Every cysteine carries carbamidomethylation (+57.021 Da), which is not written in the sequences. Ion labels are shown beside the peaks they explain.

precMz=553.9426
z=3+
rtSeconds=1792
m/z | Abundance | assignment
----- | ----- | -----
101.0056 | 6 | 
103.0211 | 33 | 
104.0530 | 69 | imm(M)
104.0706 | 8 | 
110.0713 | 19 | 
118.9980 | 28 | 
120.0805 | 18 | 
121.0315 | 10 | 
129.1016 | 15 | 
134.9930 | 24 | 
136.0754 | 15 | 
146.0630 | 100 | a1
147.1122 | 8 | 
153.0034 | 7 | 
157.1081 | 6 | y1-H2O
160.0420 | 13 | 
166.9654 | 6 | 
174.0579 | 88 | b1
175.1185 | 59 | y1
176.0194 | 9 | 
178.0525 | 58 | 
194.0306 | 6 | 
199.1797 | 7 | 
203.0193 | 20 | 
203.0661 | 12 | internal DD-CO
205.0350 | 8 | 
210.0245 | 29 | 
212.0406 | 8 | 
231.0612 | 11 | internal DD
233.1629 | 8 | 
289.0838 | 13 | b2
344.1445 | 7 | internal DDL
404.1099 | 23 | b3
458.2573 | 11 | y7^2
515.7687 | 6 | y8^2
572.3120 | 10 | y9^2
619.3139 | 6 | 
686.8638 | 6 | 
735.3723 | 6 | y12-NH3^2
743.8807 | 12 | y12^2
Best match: [Acetyl]-MDDLLDLGEERRR
Confidence: confident, 99%
Other contenders: none found
Chemical formula: C67H114N22O25S
Calculated monoisotopic mass: 1658.8046 Da
Precursor mass error: +0.8 ppm
Explained intensity: 54%
Cleavages seen: 7 of 12
Organism: Mus musculus
Residues whose order the peaks leave open: L7-R12

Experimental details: In terms of species, the sample is from Mus musculus. Conditions of this sample: strain: C57BL/6; material: testis lysate; treatment: anti-TSSK2 immunoprecipitation; extract: co-immunoprecipitation on Protein G beads. enzyme=trypsin. The instrument in this experiment was Q Exactive HF; ions were fragmented by HCD.